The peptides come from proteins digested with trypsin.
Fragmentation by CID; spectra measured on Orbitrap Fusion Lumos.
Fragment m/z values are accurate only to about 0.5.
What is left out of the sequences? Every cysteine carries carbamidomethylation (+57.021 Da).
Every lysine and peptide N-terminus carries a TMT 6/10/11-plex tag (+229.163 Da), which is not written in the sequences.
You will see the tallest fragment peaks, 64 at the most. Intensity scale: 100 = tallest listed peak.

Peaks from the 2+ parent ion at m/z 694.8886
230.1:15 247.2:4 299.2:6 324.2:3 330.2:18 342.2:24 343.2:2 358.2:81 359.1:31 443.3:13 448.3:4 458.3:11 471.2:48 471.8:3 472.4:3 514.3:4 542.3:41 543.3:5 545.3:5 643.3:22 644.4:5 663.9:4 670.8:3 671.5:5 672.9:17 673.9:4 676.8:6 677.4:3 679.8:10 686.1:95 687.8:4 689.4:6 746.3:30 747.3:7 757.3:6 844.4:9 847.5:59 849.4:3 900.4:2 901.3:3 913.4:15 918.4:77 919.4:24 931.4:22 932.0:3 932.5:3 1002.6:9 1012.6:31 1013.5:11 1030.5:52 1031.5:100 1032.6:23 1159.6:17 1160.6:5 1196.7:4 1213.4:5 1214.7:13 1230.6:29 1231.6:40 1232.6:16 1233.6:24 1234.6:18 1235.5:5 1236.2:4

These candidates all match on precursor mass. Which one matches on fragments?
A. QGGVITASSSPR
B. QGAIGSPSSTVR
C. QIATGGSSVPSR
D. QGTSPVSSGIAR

C = QIATGGSSVPSR. The matched b and y ions number 6 for A, 3 for B, 17 for C and 6 for D.

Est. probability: 99%
Annotated peaks:
330.2  a1
342.2  y3-17
358.2  b1
443.3  a2
458.3  y4
471.2  b2
514.3  a3
542.3  b3
543.3  b3 M+1
545.3  y5
643.3  b4
644.4  b4 M+1
686.1  precursor-18^2
689.4  y7
746.3  y8
747.3  y8 M+1
757.3  b6
844.4  b7
847.5  y9
900.4  y10-18
901.3  y10-17
913.4  b8-18
918.4  y10
919.4  y10 M+1
931.4  b8
1012.6  b9-18
1013.5  b9-18 M+1
1030.5  b9
1031.5  y11
1032.6  y11 M+1
1196.7  b11-18
1214.7  b11